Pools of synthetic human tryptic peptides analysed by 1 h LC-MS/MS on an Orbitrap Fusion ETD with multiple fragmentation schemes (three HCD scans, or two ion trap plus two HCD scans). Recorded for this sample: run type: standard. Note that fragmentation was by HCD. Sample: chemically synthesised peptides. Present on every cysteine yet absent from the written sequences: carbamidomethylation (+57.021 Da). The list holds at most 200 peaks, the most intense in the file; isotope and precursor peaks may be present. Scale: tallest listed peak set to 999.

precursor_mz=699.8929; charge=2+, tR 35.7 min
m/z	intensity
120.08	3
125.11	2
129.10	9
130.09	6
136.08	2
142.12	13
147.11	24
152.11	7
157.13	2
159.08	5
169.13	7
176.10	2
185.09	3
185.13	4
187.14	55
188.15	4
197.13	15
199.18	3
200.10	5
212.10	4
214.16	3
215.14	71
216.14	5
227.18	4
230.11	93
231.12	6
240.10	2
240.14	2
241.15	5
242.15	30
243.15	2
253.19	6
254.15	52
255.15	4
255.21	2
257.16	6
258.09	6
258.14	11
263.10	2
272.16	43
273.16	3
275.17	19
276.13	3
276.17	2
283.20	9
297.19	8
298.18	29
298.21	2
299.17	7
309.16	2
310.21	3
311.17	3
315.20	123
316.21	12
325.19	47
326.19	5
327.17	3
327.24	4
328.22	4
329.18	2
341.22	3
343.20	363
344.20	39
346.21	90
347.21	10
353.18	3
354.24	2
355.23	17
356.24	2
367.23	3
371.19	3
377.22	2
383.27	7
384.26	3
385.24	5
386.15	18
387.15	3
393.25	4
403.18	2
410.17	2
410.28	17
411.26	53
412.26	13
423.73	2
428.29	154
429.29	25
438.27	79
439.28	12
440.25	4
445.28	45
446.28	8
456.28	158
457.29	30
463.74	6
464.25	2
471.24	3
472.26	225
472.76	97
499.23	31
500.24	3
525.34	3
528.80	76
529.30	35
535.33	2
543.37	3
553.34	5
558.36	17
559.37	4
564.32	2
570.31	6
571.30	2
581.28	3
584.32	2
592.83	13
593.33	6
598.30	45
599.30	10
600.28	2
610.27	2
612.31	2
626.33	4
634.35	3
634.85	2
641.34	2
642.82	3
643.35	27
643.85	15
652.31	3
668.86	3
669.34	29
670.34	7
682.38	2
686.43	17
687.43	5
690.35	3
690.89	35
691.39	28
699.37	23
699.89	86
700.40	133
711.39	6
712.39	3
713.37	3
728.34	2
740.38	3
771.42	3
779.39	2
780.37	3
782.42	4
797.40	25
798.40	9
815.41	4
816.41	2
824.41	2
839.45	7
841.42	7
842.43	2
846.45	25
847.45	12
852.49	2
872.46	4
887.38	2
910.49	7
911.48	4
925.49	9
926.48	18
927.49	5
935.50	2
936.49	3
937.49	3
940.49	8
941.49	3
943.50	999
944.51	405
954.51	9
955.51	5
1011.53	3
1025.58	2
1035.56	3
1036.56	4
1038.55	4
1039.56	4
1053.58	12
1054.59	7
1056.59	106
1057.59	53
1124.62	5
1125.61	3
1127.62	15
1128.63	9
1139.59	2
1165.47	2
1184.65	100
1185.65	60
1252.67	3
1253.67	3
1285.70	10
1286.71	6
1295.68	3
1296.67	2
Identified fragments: 147.11 -> y(1) +K; 275.17 -> y(2) +Q; 346.21 -> y(3) +A; 445.28 -> y(4) +V; 558.36 -> y(5) +L; 686.43 -> y(6) +Q; 846.45 -> y(7) +C; 423.73 -> y(7)^2+; 943.50 -> y(8) +P; 472.26 -> y(8)^2+; 1056.59 -> y(9) +L; 528.80 -> y(9)^2+; 1127.62 -> y(10) +A; 564.32 -> y(10)^2+; 1184.65 -> y(11) +G; 592.83 -> y(11)^2+; 1285.70 -> y(12) +T; 643.35 -> y(12)^2+; 215.14 -> b(2) +LT; 272.16 -> b(3) +G; 343.20 -> b(4) +A; 456.28 -> b(5) +L; 553.34 -> b(6) +P; 713.37 -> b(7) +C; 841.42 -> b(8) +Q; 954.51 -> b(9) +L; 1053.58 -> b(10) +V; 1124.62 -> b(11) +A; 1252.67 -> b(12) +Q; 129.10 -> y(1)-H2O; 130.09 -> y(1)-NH3; 257.16 -> y(2)-H2O; 258.14 -> y(2)-NH3; 329.18 -> y(3)-NH3; 926.48 -> y(8)-NH3; 463.74 -> y(8)-NH3^2+; 634.35 -> y(12)-H2O^2+; 197.13 -> b(2)-H2O; 254.15 -> b(3)-H2O; 325.19 -> b(4)-H2O; 438.27 -> b(5)-H2O; 535.33 -> b(6)-H2O; 1035.56 -> b(10)-H2O; 187.14 -> a(2); 315.20 -> a(4); 428.29 -> a(5); 525.34 -> a(6); 1025.58 -> a(10); 690.89 -> parent-H2O^2+; 699.89 -> parent^2+; 157.13 -> int. AL-CO; 159.08 -> int. TG; 185.13 -> int. AL; 200.10 -> int. AQ; 212.10 -> int. TGA-H2O; 214.16 -> int. QL-CO; 230.11 -> int. TGA; 242.15 -> int. QL; 299.17 -> int. VAQ; 341.22 -> int. QLV; 386.15 -> int. PCQ; 499.23 -> int. LPCQ; 598.30 -> int. PCQLV; 669.34 -> int. PCQLVA; 188.15 -> a(2) isotope; 216.14 -> b(2) isotope; 231.12 -> int. TGA isotope; 243.15 -> int. QL isotope; 255.15 -> b(3)-H2O isotope; 273.16 -> b(3) isotope; 276.17 -> y(2) isotope; 316.21 -> a(4) isotope; 326.19 -> b(4)-H2O isotope; 344.20 -> b(4) isotope; 347.21 -> y(3) isotope; 387.15 -> int. PCQ isotope; 429.29 -> a(5) isotope; 439.28 -> b(5)-H2O isotope; 446.28 -> y(4) isotope; 457.29 -> b(5) isotope; 464.25 -> y(8)-NH3^2+ isotope; 472.76 -> y(8)^2+ isotope; 500.24 -> int. LPCQ isotope; 529.30 -> y(9)^2+ isotope; 559.37 -> y(5) isotope; 593.33 -> y(11)^2+ isotope; 599.30 -> int. PCQLV isotope; 634.85 -> y(12)-H2O^2+ isotope; 643.85 -> y(12)^2+ isotope; 670.34 -> int. PCQLVA isotope; 687.43 -> y(6) isotope; 691.39 -> parent-H2O^2+ isotope; 700.40 -> parent^2+ isotope; 842.43 -> b(8) isotope; 847.45 -> y(7) isotope; 927.49 -> y(8)-NH3 isotope; 944.51 -> y(8) isotope; 955.51 -> b(9) isotope; 1036.56 -> b(10)-H2O isotope; 1054.59 -> b(10) isotope; 1057.59 -> y(9) isotope; 1128.63 -> y(10) isotope; 1185.65 -> y(11) isotope; 1253.67 -> b(12) isotope; 1286.71 -> y(12) isotope
Candidate: LTGALPCQLVAQK
Confidence in the match: 0.99
Molecular formula: C61H107N17O18S | Mass error: +0.8 ppm | Explained intensity: 90% | Order not fixed by the main ion series: none